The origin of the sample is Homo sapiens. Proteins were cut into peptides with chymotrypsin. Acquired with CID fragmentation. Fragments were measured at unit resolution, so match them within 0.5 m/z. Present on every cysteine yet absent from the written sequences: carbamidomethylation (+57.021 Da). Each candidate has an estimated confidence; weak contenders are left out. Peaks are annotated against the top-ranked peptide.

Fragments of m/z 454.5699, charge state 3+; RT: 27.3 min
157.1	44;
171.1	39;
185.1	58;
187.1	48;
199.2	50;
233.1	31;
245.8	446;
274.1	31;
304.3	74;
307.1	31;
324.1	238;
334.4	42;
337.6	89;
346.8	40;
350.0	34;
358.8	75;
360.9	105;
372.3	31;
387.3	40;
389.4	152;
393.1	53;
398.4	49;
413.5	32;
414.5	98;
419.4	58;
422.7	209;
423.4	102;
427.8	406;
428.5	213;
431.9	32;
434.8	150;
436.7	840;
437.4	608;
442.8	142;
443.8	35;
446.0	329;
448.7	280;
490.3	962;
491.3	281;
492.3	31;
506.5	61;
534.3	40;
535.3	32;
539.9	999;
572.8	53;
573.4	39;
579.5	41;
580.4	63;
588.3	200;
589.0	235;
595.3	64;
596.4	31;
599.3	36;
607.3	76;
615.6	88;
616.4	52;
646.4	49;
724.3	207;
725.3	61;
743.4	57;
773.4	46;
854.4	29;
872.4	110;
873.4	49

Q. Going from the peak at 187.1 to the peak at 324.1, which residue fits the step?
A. Peak-to-peak difference 137.0; matches histidine (H), residue mass 137.1.

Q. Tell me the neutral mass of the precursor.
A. 1360.688 Da, from (m/z − 1.00728) × 3.

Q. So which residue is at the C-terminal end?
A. Leucine or isoleucine (L/I).

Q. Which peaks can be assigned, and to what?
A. b2 187.1, b3 324.1, y3 389.4, b8²⁺ 436.7, b4 437.4, parent-H2O³⁺ 448.7, y4 490.3, y4 isotope 491.3, y10²⁺ 588.3, b6 595.3, b6 isotope 596.4, b11²⁺ 615.6, b8 872.4, b8 isotope 873.4

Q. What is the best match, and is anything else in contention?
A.
  VSHLASYNTWAL: 90%

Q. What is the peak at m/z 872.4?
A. At m/z 872.4 the ion is b8, which denotes the first 8 residues (VSHLASYN), charge 1+.

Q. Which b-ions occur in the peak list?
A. b2, b3, b4, b6, b8 and b11.

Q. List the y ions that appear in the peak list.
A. y3, y4 and y10.